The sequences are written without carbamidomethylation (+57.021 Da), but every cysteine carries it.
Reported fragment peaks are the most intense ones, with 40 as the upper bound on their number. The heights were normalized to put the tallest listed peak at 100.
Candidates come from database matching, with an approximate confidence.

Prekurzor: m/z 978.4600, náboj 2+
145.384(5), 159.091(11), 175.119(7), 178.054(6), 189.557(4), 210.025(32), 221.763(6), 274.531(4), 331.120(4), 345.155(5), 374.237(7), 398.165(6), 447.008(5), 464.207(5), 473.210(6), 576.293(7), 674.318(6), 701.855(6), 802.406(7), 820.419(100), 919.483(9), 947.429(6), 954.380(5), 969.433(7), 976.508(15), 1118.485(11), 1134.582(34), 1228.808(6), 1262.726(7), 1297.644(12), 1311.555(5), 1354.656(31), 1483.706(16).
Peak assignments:
159.091: imm W
345.155: b3+
374.237: y3+
473.210: b5+
576.293: y5+
802.406: y7-H2O+
820.419: y7+
919.483: y8+
976.508: y9+
1118.485: b12-H2O+
1134.582: y11+
1297.644: y12+
1354.656: y13+
1483.706: y14+
Interpretation: WGTGAEGYGTGVPFSDQVK (prob. 0.99)
Chemical formula: C88H126N22O29
Calculated monoisotopic mass: 1954.9061 Da
Mass error: -0.3 ppm
Backbone bonds with an ion: 10 of 18
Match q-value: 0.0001
Taxon: Trypanosoma cruzi
Order not shown by the fragments: W1-T3, G4-A5, G9-T10, P13-F14, S15-D16, Q17-K19

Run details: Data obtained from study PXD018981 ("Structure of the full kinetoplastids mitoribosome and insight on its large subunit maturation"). Species listed for the study: Leishmania tarentolae and Trypanosoma cruzi cruzi. Digest: trypsin. The spectra were recorded on Q Exactive.